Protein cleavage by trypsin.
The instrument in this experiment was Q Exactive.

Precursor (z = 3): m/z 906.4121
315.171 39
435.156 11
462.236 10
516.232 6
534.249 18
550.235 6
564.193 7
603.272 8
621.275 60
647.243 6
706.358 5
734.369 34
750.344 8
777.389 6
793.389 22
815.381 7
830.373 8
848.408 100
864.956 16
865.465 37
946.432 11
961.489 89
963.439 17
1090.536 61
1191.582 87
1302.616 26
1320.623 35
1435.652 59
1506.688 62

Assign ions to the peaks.
y_7 at 848.408 | y_8 at 961.489 | y_10 at 1191.582 | y_13 at 1506.688 | y_9 at 1090.536 | y_5 at 621.275 | y_12 at 1435.652 | b_3 at 315.171 | y_11 at 1320.623 | y_6 at 734.369 | y_11-H2O at 1302.616 | y_4 at 534.249 | internal-TM[+15.9949]AD at 435.156 | b_9-NH3 at 946.432 | b_4 at 462.236 | b_7 at 750.344 | y_5-H2O at 603.272 | y_4-H2O at 516.232

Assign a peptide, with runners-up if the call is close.
1. SNIFSNSNVTM[+15.9949]ADETEINLSEEEK	99%

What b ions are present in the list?
b3, b4 and b7.

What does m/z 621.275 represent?
The m/z 621.275 peak is y_5, meaning the last 5 residues (SEEEK), charge 1+.

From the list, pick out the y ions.
y4, y5, y6, y7, y8, y9, y10, y11, y12 and y13.

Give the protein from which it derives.
Translocase of chloroplast 159, chloroplastic (TOC159, O81283), residues 761 to 784; number of other genes with the same peptide: 4.